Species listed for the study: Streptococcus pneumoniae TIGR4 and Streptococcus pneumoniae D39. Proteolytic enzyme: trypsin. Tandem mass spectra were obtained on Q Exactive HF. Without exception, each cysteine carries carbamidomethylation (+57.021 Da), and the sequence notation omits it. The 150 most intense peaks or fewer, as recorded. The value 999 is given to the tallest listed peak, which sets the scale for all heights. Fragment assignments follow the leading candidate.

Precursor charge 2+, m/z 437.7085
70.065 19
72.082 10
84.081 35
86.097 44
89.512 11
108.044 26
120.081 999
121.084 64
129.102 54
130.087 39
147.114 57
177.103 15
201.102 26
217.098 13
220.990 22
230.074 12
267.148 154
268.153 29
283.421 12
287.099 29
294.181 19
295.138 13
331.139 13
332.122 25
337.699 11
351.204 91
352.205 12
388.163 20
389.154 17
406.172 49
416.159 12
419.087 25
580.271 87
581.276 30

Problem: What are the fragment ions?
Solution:
147.114: y1
294.181: y2
351.204: y3
580.271: y6
129.102: y1-H2O
130.087: y1-NH3
267.148: a2
287.099: internal GGDG
84.081: immonium K-NH3
120.081: immonium F
121.084: immonium F isotope
268.153: a2 isotope
352.205: y3 isotope
581.276: y6 isotope

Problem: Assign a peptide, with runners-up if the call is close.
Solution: FFGGDGFK (confidence 98%)

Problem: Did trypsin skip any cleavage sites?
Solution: None.

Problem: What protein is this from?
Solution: Phosphoglucosamine mutase (glmM, Q04JI8, Streptococcus pneumoniae), residues 112 to 119.

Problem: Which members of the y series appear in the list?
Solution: y1, y2, y3 and y6.

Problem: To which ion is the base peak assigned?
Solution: m/z 120.081 is due to immonium F, that is, the immonium ion of phenylalanine.